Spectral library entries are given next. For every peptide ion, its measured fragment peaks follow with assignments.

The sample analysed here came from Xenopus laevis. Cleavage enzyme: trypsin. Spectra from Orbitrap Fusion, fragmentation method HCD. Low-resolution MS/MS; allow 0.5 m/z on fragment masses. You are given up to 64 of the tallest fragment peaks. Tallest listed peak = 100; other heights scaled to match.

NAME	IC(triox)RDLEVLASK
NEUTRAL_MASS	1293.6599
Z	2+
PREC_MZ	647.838
515.88=100 [y_9++]
591.37=59 [y_10++]
305.10=52 [y_3]
234.12=51 [y_2]
517.13=40
418.17=38 [y_4]
606.99=26
147.02=25 [y_1]
778.26=25 [b_6]
129.12=23 [y_1-H2O]
877.30=21 [b_7]
665.13=17
523.65=17
536.18=16 [b_4]
638.92=16 [precursor-H2O++]
518.29=14
216.17=13
136.06=13
878.27=12 [b_7 M+1]
130.01=11
419.25=11 [y_4 M+1]
779.20=11 [b_6 M+1]
764.21=9
306.08=8
339.19=8
221.06=8
423.16=8
193.15=7
120.15=7
902.35=6
715.31=6
849.42=6 [a_7]
280.17=6
261.16=6
237.14=6 [a_2]
726.35=6
759.57=5
478.15=5
859.45=5 [b_7-H2O]
372.24=5
458.18=5
490.07=5
389.26=5
884.42=5
874.36=5 [y_8]
948.36=4
385.18=4
962.46=4 [a_8]
990.36=4 [b_8]
991.44=4
920.20=4
1182.45=3
1120.52=3 [a_10]
1148.50=3 [b_10]
1046.62=2
1062.58=2
1031.43=2
1061.42=2 [b_9]
1181.41=2
1035.51=2
1043.35=2 [b_9-H2O]
1165.24=2
1101.89=2
1206.98=1
Confidence: high